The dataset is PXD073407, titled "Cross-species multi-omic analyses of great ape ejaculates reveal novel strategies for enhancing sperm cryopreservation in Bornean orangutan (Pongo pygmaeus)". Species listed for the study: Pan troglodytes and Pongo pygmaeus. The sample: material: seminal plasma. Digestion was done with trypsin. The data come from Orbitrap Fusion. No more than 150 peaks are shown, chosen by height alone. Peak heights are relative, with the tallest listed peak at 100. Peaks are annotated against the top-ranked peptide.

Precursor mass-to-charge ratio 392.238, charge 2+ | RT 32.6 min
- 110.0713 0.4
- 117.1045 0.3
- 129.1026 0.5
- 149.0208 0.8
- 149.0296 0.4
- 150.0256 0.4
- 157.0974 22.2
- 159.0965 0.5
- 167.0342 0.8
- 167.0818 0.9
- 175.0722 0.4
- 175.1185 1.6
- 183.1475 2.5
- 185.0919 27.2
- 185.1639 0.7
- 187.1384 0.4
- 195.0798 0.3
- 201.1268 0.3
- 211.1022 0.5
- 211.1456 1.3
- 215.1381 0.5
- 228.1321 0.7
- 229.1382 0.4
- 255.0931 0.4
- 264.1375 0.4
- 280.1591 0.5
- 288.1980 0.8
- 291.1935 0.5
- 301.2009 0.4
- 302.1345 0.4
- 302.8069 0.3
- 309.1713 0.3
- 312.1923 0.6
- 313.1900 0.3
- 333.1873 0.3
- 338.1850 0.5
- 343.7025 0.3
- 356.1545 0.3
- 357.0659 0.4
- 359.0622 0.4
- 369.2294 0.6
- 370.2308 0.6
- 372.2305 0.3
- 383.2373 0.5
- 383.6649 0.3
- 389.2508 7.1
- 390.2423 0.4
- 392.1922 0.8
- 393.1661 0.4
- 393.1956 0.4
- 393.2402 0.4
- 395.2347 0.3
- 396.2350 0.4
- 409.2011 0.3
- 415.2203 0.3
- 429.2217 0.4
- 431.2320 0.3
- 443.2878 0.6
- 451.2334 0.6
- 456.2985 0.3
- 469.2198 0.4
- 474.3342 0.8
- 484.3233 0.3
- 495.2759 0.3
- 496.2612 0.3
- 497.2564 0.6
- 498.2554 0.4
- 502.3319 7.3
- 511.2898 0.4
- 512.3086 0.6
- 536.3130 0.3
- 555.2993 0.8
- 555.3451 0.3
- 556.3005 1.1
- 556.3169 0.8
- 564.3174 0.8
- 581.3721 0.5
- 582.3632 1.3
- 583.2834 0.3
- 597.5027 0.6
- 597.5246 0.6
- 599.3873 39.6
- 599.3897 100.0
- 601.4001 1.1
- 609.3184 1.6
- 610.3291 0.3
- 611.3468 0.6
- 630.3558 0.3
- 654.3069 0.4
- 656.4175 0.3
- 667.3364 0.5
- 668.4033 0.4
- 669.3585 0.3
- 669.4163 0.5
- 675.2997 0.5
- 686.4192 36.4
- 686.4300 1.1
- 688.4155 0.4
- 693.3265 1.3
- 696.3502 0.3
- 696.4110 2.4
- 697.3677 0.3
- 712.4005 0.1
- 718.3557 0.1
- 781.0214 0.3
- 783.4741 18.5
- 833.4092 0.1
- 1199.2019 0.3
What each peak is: 599.3873 y5, 686.4192 y6, 185.0919 b2, 157.0974 a2, 783.4741 parent, 502.3319 y4, 389.2508 y3, 183.1475 PL-CO internal, 175.1185 y1, 211.1456 PL internal, 582.3632 y5-NH3, 167.0818 b2-H2O, 312.1923 PLT internal, 383.2373 parent-H2O(2+), 291.1935 y5-H2O(2+), 581.3721 y5-H2O, 215.1381 LT internal, 264.1375 b3-H2O, 668.4033 y6-H2O, 484.3233 y4-H2O
Sequence: PSPLTLR [confident, 99%]
Mods: none
Molecular formula: C35H62N10O10
Intensity explained: 54%
Bonds covered: 5 of 6
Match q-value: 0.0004
Measured neutral mass: 782.461 Da